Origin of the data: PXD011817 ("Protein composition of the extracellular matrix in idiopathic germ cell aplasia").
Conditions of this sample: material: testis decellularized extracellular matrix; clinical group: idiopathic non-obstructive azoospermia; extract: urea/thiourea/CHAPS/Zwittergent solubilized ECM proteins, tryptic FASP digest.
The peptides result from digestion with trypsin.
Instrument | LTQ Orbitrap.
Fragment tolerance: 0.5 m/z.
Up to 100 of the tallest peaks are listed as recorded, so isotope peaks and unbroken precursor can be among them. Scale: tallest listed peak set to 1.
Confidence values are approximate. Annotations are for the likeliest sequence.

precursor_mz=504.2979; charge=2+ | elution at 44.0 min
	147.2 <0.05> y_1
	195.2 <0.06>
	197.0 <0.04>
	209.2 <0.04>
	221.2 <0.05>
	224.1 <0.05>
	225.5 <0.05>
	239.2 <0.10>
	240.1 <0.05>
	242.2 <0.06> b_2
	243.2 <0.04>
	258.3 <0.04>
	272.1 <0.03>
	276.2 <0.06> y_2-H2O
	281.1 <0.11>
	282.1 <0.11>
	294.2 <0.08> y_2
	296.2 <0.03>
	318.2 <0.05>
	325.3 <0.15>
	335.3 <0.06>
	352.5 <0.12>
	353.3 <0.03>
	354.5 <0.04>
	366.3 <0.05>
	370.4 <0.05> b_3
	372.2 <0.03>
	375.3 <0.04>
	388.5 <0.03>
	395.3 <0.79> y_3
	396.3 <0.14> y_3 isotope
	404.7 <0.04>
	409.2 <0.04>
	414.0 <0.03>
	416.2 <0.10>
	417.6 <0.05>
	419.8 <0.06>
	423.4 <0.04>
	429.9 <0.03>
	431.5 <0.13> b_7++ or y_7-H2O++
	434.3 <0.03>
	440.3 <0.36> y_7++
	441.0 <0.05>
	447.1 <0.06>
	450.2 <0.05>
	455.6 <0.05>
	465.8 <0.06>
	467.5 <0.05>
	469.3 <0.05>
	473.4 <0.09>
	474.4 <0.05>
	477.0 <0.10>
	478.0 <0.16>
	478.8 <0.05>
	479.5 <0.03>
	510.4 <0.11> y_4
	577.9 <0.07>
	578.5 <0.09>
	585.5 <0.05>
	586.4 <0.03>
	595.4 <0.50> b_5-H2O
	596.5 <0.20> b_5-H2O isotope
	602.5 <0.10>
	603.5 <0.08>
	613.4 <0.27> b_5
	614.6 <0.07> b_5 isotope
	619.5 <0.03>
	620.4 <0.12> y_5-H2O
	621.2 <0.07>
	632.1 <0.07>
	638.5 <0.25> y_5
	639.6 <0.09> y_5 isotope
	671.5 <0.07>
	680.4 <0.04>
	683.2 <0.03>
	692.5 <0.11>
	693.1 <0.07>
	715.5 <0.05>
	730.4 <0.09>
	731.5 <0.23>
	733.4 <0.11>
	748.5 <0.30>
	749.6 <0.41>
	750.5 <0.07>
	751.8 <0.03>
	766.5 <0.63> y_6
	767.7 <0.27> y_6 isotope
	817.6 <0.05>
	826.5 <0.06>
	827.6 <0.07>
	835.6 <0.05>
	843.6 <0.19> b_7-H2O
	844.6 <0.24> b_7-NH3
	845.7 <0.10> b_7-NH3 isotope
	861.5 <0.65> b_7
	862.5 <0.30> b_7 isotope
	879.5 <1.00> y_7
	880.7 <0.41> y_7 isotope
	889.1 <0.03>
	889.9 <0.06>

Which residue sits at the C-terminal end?
The residue is lysine (K).

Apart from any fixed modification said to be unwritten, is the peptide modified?
Negative.

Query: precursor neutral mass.
Result 1006.581 Da; calc: (m/z − 1.00728) × 2.

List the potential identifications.
KIQKDTFK [99%]